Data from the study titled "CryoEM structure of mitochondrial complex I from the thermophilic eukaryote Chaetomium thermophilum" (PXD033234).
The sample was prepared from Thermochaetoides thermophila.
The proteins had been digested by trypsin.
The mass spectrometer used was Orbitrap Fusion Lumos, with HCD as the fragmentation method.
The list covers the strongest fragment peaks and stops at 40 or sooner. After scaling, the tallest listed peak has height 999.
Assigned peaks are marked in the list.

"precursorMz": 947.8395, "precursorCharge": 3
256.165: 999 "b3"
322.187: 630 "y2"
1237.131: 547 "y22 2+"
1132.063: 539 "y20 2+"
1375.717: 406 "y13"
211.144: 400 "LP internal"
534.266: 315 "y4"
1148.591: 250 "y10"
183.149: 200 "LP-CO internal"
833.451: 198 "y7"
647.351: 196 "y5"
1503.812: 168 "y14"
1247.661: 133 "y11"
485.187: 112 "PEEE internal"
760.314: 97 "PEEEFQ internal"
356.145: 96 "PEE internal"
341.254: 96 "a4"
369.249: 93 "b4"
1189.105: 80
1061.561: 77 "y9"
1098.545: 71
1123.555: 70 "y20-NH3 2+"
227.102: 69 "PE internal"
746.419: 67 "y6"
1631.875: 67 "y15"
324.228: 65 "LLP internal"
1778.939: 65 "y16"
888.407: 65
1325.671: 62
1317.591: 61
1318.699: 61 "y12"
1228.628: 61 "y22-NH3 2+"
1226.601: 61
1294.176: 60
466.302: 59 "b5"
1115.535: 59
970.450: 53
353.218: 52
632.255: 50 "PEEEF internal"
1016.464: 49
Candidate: AALLPLPEEEFQKGAVSDLSVLPDFR (confident, 99%)
Mods: none
Theoretical neutral mass: 2840.4960 Da
Share of listed intensity explained: 90%
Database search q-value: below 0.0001
Protein's organism: Chaetomium thermophilum
Neutral mass: 2840.497 Da